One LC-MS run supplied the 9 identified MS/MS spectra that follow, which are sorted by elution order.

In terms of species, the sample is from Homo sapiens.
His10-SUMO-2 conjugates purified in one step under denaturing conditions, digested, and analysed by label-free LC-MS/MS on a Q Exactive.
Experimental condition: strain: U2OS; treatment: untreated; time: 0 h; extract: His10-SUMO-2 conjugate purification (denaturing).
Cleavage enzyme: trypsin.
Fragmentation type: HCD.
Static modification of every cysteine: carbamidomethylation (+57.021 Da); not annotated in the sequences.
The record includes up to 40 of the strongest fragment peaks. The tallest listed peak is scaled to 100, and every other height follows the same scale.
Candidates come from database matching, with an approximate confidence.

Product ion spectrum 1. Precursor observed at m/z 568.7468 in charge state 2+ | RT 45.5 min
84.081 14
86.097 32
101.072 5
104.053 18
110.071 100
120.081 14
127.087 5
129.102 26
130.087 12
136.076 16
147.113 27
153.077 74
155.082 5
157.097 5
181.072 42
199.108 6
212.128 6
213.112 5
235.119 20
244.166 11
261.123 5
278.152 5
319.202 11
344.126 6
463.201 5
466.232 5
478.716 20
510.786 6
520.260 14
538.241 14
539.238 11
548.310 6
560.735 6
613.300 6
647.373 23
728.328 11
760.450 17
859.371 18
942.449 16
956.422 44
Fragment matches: 147.113 y1 | 278.152 y2 | 466.232 y4 | 613.300 y5 | 728.328 y6 | 859.371 y7 | 956.422 y8 | 478.716 y8 2+ | 181.072 b1 | 129.102 y1-H2O | 130.087 y1-NH3 | 261.123 y2-NH3 | 153.077 a1 | 344.126 internal PMD | 84.081 immonium K-NH3 | 104.053 immonium M | 110.071 immonium H | 120.081 immonium F
Candidate peptides:
  (+43.01)-HPMDFSTMK (prob. 0.99)

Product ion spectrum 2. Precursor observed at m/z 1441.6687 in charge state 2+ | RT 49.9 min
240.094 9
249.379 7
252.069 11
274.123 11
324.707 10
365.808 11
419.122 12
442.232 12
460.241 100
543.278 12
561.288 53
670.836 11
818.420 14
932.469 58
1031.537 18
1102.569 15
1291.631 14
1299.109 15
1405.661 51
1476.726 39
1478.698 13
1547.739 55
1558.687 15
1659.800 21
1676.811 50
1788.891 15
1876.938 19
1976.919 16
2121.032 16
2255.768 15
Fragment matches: 460.241 y4 | 561.288 y5 | 818.420 y8 | 932.469 y9 | 1031.537 y10 | 1102.569 y11 | 1405.661 y14 | 1476.726 y15 | 1547.739 y16 | 1788.891 y18 | 2121.032 y22 | 274.123 b2 | 442.232 y4-H2O | 543.278 y5-H2O | 419.122 internal CEE
Candidate peptides:
  ICEEETGSTSIQAADSTAVNGSITPTDK (prob. 0.90)

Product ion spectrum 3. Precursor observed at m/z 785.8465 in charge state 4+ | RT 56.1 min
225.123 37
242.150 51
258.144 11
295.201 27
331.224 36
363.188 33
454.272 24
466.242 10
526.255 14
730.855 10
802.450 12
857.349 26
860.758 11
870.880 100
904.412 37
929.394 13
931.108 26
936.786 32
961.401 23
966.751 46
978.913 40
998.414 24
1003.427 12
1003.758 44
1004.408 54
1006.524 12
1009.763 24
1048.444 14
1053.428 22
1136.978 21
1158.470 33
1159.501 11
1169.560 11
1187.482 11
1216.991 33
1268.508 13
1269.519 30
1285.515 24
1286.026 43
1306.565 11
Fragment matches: 363.188 y3 | 526.255 y4 | 904.412 y7 | 1306.565 y10 | 870.880 y13 2+ | 978.913 y15 2+ | 1136.978 y18 2+ | 1216.991 y19 2+ | 1285.515 y20 2+ | 857.349 y20 3+ | 966.751 y23 3+ | 242.150 b2 | 998.414 b24 3+ | 258.144 y2-H2O | 1048.444 y17-NH3 2+ | 225.123 b2-NH3 | 466.242 internal NTLH | 1286.026 y20 2+ isotope
Candidate peptides:
  IQNTLHCCGVTDYRDWTDTNYYSEK with an M+1 precursor (prob. 0.90)

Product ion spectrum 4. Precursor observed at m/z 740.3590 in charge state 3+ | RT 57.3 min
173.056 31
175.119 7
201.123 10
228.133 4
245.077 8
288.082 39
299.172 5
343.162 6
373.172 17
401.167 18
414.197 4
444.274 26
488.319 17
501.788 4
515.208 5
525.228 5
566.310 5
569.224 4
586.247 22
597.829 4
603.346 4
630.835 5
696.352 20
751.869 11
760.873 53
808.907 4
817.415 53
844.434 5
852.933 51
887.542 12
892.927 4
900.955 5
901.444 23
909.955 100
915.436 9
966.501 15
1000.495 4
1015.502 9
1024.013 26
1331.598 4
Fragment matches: 175.119 y1 | 488.319 y4 | 603.346 y5 | 887.542 y7 | 444.274 y7 2+ | 501.788 y8 2+ | 566.310 y9 2+ | 630.835 y10 2+ | 696.352 y11 2+ | 760.873 y12 2+ | 817.415 y13 2+ | 852.933 y14 2+ | 909.955 y15 2+ | 966.501 y16 2+ | 1024.013 y17 2+ | 173.056 b1 | 288.082 b2 | 401.167 b3 | 515.208 b4 | 586.247 b5 | 751.869 y12-H2O 2+ | 808.907 y13-NH3 2+ | 900.955 y15-H2O 2+ | 901.444 y15-NH3 2+ | 1015.502 y17-NH3 2+ | 569.224 b5-NH3 | 373.172 a3 | 201.123 internal IS | 228.133 internal IN | 245.077 internal ED | 299.172 internal INA | 343.162 internal DIN | 414.197 internal DINA
Candidate peptides:
  (+43.01)-EDINAIEMEEDKRDLISR (prob. 0.99)

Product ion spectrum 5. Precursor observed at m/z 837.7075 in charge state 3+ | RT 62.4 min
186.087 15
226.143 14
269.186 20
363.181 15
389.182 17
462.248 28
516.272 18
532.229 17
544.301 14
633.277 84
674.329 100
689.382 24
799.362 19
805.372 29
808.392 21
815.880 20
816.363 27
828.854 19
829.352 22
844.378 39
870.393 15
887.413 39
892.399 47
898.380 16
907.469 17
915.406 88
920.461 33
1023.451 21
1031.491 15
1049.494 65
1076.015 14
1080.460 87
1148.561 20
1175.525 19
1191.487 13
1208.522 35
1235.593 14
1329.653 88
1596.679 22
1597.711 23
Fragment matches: 363.181 y3 | 462.248 y4 | 674.329 y6 | 805.372 y7 | 892.399 y8 | 1023.451 y9 | 1080.460 y10 | 1208.522 y11 | 1596.679 y14 | 532.229 b4 | 633.277 b5 | 844.378 b7 | 915.406 b8 | 1175.525 b10 | 1191.487 y11-NH3 | 898.380 b8-NH3 | 887.413 a8 | 186.087 internal NA | 389.182 internal PYQ
Candidate peptides:
  (+43.01)-RNSMTPNAPYQQGMSMPDVMGR (prob. 0.99)

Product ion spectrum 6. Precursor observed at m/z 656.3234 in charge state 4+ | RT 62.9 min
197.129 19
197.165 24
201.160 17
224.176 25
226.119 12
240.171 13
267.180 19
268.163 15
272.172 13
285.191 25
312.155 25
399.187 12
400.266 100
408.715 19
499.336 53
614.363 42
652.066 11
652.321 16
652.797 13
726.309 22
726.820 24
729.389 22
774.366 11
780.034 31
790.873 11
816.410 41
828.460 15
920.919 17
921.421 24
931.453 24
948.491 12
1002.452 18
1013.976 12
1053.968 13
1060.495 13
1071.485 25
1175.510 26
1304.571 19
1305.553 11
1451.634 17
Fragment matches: 400.266 y3 | 499.336 y4 | 614.363 y5 | 729.389 y6 | 816.410 y7 | 408.715 y7 2+ | 931.453 y8 | 1060.495 y9 | 1175.510 y10 | 1304.571 y11 | 1451.634 y12 | 726.309 y12 2+ | 920.919 y15 2+ | 1013.976 y17 2+ | 1071.485 y18 2+ | 780.034 y20 3+ | 285.191 b2 | 267.180 b2-H2O | 268.163 b2-NH3 | 1053.968 b18-NH3 2+ | 652.066 precursor-NH3 4+ | 197.129 internal PV | 312.155 internal PVD | 399.187 internal PVDS | 652.321 precursor-NH3 4+ isotope | 921.421 y15 2+ isotope
Candidate peptides:
  (+43.01)-KLPVDSVFNKFEDEDSDDVPRK (prob. 0.99)

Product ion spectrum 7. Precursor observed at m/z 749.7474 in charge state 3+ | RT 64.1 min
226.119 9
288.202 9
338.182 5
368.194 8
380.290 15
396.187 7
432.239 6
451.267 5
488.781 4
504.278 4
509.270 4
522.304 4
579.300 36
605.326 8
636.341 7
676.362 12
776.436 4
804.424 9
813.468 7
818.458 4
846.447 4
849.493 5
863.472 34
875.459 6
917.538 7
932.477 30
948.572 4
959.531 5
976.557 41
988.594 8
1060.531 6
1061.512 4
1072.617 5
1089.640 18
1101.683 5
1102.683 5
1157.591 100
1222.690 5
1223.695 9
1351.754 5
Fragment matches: 288.202 y2 | 504.278 y4 | 605.326 y5 | 676.362 y6 | 804.424 y7 | 875.459 y8 | 932.477 y9 | 1060.531 y10 | 1157.591 y11 | 579.300 y11 2+ | 338.182 b3 | 451.267 b4 | 522.304 b5 | 636.341 b6 | 863.472 b8 | 432.239 b8 2+ | 976.557 b9 | 488.781 b9 2+ | 1089.640 b10 | 846.447 b8-NH3 | 959.531 b9-NH3 | 1072.617 b10-NH3 | 226.119 internal PQ
Candidate peptides:
  TVHLANLNLLPQGAQATSELR with an M+1 precursor (prob. 0.90)

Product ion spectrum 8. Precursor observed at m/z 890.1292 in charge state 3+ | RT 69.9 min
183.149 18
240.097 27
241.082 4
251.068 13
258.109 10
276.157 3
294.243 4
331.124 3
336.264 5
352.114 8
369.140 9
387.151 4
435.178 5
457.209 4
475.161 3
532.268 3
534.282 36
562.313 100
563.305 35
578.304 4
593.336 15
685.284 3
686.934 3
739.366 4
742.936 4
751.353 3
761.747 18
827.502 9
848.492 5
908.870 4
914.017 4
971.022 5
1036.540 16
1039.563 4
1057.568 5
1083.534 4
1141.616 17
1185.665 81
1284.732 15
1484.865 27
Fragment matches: 276.157 y2 | 1185.665 y10 | 593.336 y10 2+ | 1284.732 y11 | 1484.865 y13 | 742.936 y13 2+ | 971.022 y17 2+ | 1036.540 y18 2+ | 1141.616 y20 2+ | 258.109 b2 | 387.151 b3 | 240.097 b2-H2O | 241.082 b2-NH3 | 369.140 b3-H2O | 457.209 internal PIMD | 475.161 internal MDNN
Candidate peptides:
  EQEPIMDNNISLVPFERPAVIEK (prob. 0.90)

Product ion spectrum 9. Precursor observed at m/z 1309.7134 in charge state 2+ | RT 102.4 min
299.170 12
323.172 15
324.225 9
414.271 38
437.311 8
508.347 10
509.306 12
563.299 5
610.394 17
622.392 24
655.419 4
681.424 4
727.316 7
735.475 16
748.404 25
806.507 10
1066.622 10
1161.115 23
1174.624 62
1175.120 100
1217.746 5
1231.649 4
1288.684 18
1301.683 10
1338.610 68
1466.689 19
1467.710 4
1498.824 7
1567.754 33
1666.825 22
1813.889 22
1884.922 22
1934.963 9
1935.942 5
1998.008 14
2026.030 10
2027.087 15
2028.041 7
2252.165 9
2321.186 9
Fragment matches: 727.316 y6 | 1338.610 y12 | 1466.689 y13 | 1567.754 y14 | 1666.825 y15 | 1813.889 y16 | 1884.922 y17 | 1998.008 y18 | 1161.115 y21 2+ | 324.225 internal PLL | 437.311 internal PLLL | 508.347 internal PLLLA | 655.419 internal PLLLAF
Candidate peptides:
  (+42.01)-ALAPLLLAFVTKPNSALESCSFAR (prob. 0.90)